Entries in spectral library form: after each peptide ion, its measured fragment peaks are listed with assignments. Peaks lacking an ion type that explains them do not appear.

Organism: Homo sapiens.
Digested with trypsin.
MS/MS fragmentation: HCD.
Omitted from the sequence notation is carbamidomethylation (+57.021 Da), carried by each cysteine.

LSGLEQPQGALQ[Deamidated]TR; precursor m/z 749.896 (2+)
143.117 50 internal GL-CO
171.112 25 internal GL
173.128 25 a2
175.118 85 y1
240.133 91 b3-H2O
258.108 46 internal EQ
258.144 114 b3
276.166 76 y2
343.232 88 a4
371.227 43 b4
387.189 46 internal SGLE
405.208 48 y3
436.233 56 y8²⁺
491.257 51 y9-H2O²⁺
500.270 46 b5
518.292 26 y4
628.329 72 b6
646.354 95 y6
774.412 67 y7
871.460 999 y8
982.495 75 y9-NH3
999.528 175 y9
1128.563 178 y10
Probability: 99%

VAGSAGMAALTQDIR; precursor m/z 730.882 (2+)
143.118 484 a2
171.113 534 b2
175.119 291 y1
198.088 221 internal AGS-H2O
215.139 166 internal LT
216.098 221 internal AGS
228.134 199 b3
244.094 77 internal QD
287.135 157 internal AGSA
288.203 885 y2
297.155 82 b4-H2O
368.193 80 b5-H2O
632.333 303 y5
745.424 394 y6
816.456 675 y7
887.494 907 y8
1018.527 264 y9
1075.559 999 y10
1146.605 393 y11
1290.653 287 y13
Probability: 99%

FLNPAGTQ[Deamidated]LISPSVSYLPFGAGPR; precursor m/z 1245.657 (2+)
120.081 136 immonium F
169.097 58 internal PA
212.103 95 internal NP
226.119 80 internal PAG
233.165 158 a2
261.160 127 b2
283.140 54 internal NPA
327.166 107 internal PAGT
329.194 72 y3
375.203 120 b3
455.226 113 b4-NH3
456.208 97 internal PAGTQ[Deamidated]
457.252 56 y5
569.292 132 internal PAGTQ[Deamidated]L
814.459 104 y8
830.404 59 b8
925.483 44 b9-H2O
943.488 60 b9
977.523 56 y9
1064.554 189 y10
1163.625 57 y11
1250.655 64 y12
1347.706 878 y13
1434.739 999 y14
1547.823 353 y15
1660.907 187 y16
1789.954 105 b17
1891.004 41 y18
1948.024 77 y19
Probability: 99%

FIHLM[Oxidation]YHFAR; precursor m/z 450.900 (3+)
110.071 665 immonium H
120.081 999 immonium F
136.075 76 immonium Y
175.118 290 y1
223.155 350 internal IH-CO
233.164 718 a2
246.155 112 y2
251.149 495 internal IH
261.158 56 b2
265.644 128 y4²⁺
347.175 67 y5²⁺
364.178 559 y8³⁺
388.693 97 y6-CH4SO²⁺
393.223 502 y3
398.219 117 b3
401.873 102 y9³⁺
420.693 118 y6²⁺
429.562 90 precursor-CH4SO³⁺
445.236 217 y7-CH4SO²⁺
477.235 267 y7²⁺
513.765 473 y8-CH4SO²⁺
530.281 266 y4
545.764 628 y8²⁺
693.342 305 y5
776.380 588 y6-CH4SO
840.380 170 y6
889.465 276 y7-CH4SO
953.462 134 y7
Probability: 90%